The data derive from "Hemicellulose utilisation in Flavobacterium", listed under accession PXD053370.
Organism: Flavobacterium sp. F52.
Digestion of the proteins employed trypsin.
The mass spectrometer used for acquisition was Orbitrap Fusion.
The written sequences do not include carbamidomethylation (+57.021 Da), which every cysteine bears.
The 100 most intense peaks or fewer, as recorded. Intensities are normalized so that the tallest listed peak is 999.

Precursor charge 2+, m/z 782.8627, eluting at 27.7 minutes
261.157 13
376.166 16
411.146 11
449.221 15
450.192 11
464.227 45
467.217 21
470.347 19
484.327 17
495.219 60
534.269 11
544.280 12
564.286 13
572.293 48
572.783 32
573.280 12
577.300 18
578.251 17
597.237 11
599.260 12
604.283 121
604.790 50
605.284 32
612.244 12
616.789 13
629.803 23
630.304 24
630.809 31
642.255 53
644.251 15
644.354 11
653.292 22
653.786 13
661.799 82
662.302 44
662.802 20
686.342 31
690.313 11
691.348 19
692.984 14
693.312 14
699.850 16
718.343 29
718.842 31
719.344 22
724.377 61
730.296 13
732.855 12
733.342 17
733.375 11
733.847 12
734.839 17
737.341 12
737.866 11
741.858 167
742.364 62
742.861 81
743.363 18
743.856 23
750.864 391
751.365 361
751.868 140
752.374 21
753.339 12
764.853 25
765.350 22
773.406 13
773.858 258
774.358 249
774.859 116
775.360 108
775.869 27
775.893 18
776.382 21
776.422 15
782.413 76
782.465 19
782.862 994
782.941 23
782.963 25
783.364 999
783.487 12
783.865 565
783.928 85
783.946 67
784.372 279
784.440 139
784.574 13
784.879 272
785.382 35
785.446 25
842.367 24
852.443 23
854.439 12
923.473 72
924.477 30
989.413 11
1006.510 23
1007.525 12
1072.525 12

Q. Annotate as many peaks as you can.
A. y4 at 464.23; y6 at 724.38; y7 at 852.44; y8 at 923.47; y10^2 at 604.28; y11^2 at 661.80; y12^2 at 718.34; b4 at 495.22; b5 at 642.26; y3-NH3 at 376.17; y9-CH4SO at 1006.51; y11-CH4SO^2 at 629.80; y11-NH3^2 at 653.29; y12-CH4SO^2 at 686.34; b5-CH4SO at 578.25; prec-CH4SO^2 at 750.86; prec-H2O^2 at 773.86; prec^2 at 782.86; y11-CH4SO^2+i at 630.30; y11-CH4SO^2+2i at 630.81; y11^2+i at 662.30; y11^2+2i at 662.80; y12^2+i at 718.84; y12^2+2i at 719.34; prec-CH4SO^2+i at 751.37; prec-CH4SO^2+2i at 751.87; prec-CH4SO^2+3i at 752.37; prec-H2O^2+i at 774.36; prec-H2O^2+2i at 774.86; prec-H2O^2+3i at 775.36; prec^2+i at 783.36; prec^2+2i at 783.87; prec^2+3i at 784.37; y8+i at 924.48

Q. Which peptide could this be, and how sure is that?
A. {"ELDHM(+15.99)AQFLAMSR": "99%"}

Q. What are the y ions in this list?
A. y4, y6, y7, y8, y10, y11 and y12.

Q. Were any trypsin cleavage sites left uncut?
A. None.

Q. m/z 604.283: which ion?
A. m/z 604.283: y10^2, the last 10 residues (HMAQFLAMSR), charge 2+.

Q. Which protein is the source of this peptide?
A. Xylose isomerase (xylA, A0A444VT62, Flavobacterium anhuiense), residues 210 to 222.